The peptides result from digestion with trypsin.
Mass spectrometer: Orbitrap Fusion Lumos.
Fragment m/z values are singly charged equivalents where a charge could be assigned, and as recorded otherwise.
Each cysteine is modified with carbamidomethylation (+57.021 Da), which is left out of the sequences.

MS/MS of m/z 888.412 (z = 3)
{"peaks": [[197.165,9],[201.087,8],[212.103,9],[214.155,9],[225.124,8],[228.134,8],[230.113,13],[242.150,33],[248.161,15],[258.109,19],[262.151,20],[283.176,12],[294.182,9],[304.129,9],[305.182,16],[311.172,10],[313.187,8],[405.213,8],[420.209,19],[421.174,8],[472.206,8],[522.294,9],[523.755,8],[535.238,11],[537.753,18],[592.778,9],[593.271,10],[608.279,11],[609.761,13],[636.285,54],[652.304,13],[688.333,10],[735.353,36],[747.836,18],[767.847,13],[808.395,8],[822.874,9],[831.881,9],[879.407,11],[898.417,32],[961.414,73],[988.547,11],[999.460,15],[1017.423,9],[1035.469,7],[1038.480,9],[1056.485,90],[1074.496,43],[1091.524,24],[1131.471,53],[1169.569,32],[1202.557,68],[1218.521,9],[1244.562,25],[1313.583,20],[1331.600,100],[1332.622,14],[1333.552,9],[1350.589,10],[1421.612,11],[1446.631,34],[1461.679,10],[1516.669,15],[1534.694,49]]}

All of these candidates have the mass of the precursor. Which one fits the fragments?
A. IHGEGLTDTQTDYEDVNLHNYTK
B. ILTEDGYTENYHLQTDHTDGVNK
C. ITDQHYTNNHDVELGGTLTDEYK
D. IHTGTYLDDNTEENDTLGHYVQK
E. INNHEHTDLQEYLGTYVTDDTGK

E (INNHEHTDLQEYLGTYVTDDTGK). Matching the b and y ions to the spectrum gives 1 for A, 0 for B, 0 for C, 0 for D and 19 for E.

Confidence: 99%
Annotated peaks: 305.18 (y(3)); 420.21 (y(4)); 535.24 (y(5)); 636.29 (y(6)); 735.35 (y(7)); 898.42 (y(8)); 999.46 (y(9)); 1056.49 (y(10)); 1169.57 (y(11)); 1332.62 (y(12)); 1461.68 (y(13)); 228.13 (b(2)); 608.28 (b(5)); 961.41 (b(8)); 1074.50 (b(9)); 537.75 (b(9)++); 1202.56 (b(10)); 1331.60 (b(11)); 747.84 (b(12)++); 1038.48 (y(10)-H2O); 472.21 (b(8)-H2O++); 592.78 (b(10)-H2O++); 593.27 (b(10)-NH3++); 1313.58 (b(11)-H2O); 214.16 (int. LQ-CO); 230.11 (int. QE-CO); 242.15 (int. LQ); 258.11 (int. QE); 421.17 (int. QEY)